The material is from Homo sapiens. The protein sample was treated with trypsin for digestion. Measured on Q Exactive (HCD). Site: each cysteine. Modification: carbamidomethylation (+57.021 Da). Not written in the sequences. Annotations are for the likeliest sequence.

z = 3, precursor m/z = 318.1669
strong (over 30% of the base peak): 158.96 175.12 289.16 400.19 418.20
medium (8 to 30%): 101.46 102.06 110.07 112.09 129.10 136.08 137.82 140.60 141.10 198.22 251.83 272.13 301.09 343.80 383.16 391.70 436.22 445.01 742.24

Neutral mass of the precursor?
951.479 Da [(m/z − 1.00728) × 3].

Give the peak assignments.
102.06: E immonium, 112.09: R-NH3 immonium, 136.08: Y immonium, 175.12: y1, 272.13: y2-NH3, 289.16: y2, 400.19: y3-H2O, 418.20: y3, 436.22: b4

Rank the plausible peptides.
{"KSYGVENR": "confident"}

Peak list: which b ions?
b4.

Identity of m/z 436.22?
m/z 436.22: b4, the first 4 residues (KSYG), charge 1+.